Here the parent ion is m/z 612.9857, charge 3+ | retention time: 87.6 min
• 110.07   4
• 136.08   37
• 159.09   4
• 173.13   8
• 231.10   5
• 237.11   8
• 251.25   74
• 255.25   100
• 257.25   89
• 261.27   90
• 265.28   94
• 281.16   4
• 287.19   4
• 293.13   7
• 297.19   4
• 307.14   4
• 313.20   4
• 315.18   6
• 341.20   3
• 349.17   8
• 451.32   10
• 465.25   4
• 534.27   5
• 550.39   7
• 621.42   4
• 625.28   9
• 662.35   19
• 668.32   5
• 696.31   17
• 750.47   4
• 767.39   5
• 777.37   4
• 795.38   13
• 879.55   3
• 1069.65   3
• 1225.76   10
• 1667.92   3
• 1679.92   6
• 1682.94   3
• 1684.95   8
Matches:
* (tmtpro)-C(cam)C(cam)AVYEEAVK(tmtpro)	confident, 99%
Modified residues: a TMTpro tag on the N-terminus, carbamidomethylation on C1, carbamidomethylation on C2 and a TMTpro tag on K10; Formula: C67[13C]14H131N15[15N]4O24S2; Mass error: -2.9 ppm; Bonds covered: 8 of 9; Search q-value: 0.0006; Order taken from the database: Y5-E6
Fragment assignments: 136.08 is Y immonium | 451.32 is y1 | 465.25 is b1 | 550.39 is y2 | 621.42 is y3 | 625.28 is b2 | 668.32 is a3 | 696.31 is b3 | 750.47 is y4 | 767.39 is a4 | 777.37 is b4-H2O | 795.38 is b4

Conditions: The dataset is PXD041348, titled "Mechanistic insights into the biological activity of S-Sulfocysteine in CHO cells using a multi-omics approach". Sample origin: Cricetulus griseus. Protease for the digest: trypsin. Instrument = timsTOF Pro.